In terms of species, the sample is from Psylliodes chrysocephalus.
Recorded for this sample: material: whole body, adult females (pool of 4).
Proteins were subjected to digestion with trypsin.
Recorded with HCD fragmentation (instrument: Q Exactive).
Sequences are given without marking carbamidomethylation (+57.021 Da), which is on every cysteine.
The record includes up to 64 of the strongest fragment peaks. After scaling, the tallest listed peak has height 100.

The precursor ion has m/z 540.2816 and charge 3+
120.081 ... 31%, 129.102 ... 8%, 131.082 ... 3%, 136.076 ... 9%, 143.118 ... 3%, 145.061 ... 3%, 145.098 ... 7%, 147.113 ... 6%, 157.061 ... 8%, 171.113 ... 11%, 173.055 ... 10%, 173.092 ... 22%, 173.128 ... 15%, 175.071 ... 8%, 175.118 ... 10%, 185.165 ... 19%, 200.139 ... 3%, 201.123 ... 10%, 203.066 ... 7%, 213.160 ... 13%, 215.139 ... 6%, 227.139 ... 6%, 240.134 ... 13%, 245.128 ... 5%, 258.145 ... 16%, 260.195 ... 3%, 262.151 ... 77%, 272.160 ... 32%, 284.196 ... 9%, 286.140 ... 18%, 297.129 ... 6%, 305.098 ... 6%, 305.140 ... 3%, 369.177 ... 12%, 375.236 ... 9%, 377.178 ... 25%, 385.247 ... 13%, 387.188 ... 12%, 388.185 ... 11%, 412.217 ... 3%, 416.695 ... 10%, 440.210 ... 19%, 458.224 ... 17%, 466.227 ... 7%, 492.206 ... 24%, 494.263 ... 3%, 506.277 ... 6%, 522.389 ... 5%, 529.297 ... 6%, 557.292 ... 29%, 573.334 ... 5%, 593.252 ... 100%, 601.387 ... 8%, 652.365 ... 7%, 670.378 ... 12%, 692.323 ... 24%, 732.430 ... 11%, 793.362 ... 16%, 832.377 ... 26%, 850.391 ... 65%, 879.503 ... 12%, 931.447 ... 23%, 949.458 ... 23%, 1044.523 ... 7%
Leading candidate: DGLTAVIVGTVTDDSR
Confidence in the match: 0.99
Monoisotopic mass: 1617.8210 Da
Bond coverage: 14 of 15
Protein: Large ribosomal subunit protein eL18 (PSYICH_LOCUS1353, A0A9P0CJX5)
Species: Psylliodes chrysocephalus
What each peak is: 593.252 [y5], 262.151 [y2], 850.391 [y8], 272.160 [int. GLT], 557.292 [b6], 832.377 [y8-H2O], 377.178 [y3], 492.206 [y4], 692.323 [y6], 949.458 [y9], 931.447 [y9-H2O], 173.092 [int. TA], 185.165 [int. VI-CO], 440.210 [b5-H2O], 286.140 [b3], 458.224 [b5], 793.362 [y7], 258.145 [a3], 173.128 [int. TV-CO], 213.160 [int. VI], 385.247 [int. LTAV], 670.378 [b7], 387.188 [b4], 369.177 [b4-H2O], 388.185 [y7-H2O(2+)], 171.113 [int. GL], 175.118 [y1], 201.123 [int. TV], 416.695 [y8-H2O(2+)], 173.055 [b2], 284.196 [int. AVI], 175.071 [int. DS-CO], 203.066 [int. DS], 1044.523 [y10-H2O], 652.365 [b7-H2O], 145.098 [int. TA-CO], 466.227 [y9-H2O(2+)], 297.129 [y5(2+)], 215.139 [int. LT], 529.297 [a6], 245.128 [y2-NH3], 145.061 [a2], 143.118 [int. GL-CO]